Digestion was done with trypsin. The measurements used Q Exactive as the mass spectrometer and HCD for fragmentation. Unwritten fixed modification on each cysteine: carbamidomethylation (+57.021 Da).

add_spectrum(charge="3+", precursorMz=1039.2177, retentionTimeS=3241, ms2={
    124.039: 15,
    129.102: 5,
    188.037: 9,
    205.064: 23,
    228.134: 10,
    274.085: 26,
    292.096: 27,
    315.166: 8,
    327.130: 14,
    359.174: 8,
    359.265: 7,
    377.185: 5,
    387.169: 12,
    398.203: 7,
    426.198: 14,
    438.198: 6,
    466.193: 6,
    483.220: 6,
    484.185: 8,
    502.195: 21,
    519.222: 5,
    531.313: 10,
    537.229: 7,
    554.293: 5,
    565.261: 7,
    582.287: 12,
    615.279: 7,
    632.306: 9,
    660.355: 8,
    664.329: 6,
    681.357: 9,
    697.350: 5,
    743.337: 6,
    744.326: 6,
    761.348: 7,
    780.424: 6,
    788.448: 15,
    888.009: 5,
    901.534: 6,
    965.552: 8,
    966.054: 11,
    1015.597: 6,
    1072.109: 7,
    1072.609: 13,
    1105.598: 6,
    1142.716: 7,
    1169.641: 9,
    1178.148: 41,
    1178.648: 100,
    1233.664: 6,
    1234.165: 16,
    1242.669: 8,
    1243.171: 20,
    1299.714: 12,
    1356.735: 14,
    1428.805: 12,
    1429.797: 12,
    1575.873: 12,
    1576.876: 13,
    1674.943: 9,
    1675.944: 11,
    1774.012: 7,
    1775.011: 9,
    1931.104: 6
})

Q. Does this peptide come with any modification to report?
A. Yes. To be listed: oxidation on M2.

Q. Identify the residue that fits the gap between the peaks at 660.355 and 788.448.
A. Subtraction gives 128.093, which matches the residue mass of lysine (K) (128.095).

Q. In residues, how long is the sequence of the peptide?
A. Length: 29 residues.

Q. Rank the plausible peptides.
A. {"GM(+15.99)SLNLEPDNVGVVVFGNDKLIKEGDIVK": "confident"}

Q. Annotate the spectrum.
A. 129.102 (y1-H2O); 205.064 (b2); 228.134 (LN internal); 274.085 (b3-H2O); 292.096 (b3); 315.166 (SLN internal); 327.130 (PDN internal); 359.265 (y3); 387.169 (b4-H2O); 426.198 (PDNV internal); 483.220 (PDNVG internal); 502.195 (b5-NH3); 519.222 (b5); 531.313 (y5); 582.287 (PDNVGV internal); 615.279 (b6-NH3); 632.306 (b6); 660.355 (y6); 697.350 (b7-CH4SO); 743.337 (b7-H2O); 744.326 (b7-NH3); 761.348 (b7); 788.448 (y7); 901.534 (y8); 965.552 (y18++); 966.054 (y18++ isotope); 1072.109 (y20++); 1072.609 (y20++ isotope); 1142.716 (y10); 1169.641 (y22-NH3++); 1178.148 (y22++); 1178.648 (y22++ isotope); 1233.664 (y23-H2O++); 1234.165 (y23-NH3++); 1242.669 (y23++); 1243.171 (y23++ isotope); 1428.805 (y13); 1429.797 (y13 isotope); 1575.873 (y14); 1576.876 (y14 isotope); 1674.943 (y15); 1675.944 (y15 isotope); 1774.012 (y16); 1775.011 (y16 isotope)

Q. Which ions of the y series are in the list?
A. y3, y5, y6, y7, y8, y10, y13, y14, y15, y16, y18, y20, y22 and y23.

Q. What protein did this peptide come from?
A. ATP synthase F(1) complex subunit alpha, mitochondrial (ATP5F1A, P25705), residues 104 to 132.

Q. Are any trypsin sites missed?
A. The count is 2, after K20 and K23.

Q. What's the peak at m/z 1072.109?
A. m/z 1072.109 represents y20++, namely the last 20 residues (NVGVVVFGNDKLIKEGDIVK), charge 2+.